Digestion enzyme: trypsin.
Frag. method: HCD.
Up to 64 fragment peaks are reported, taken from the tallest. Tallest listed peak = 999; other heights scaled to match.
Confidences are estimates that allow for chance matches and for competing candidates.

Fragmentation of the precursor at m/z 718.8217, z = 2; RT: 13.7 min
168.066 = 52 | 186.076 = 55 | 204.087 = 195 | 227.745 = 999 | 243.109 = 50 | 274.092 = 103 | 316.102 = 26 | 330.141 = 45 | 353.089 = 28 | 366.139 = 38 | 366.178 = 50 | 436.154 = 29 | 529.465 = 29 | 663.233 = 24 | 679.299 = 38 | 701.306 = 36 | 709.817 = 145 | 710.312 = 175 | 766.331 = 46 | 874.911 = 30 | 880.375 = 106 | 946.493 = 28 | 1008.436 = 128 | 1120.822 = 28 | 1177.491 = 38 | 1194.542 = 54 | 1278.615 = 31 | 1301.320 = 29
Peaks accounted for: 243.109: b_2, 330.141: b_3, 679.299: y_7, 709.817: prec-H2O²⁺, 710.312: prec-NH3²⁺, 766.331: y_8, 880.375: y_9, 1008.436: y_10, 1194.542: y_12
Best match: QNSVQNSGGSESSR, probability 90%
Calculated mass: 1435.6288 Da; Precursor mass error: +0.1 ppm; Matched intensity: 30%; Cleavages seen: 6 of 13; Precursor neutral mass: 1435.629 Da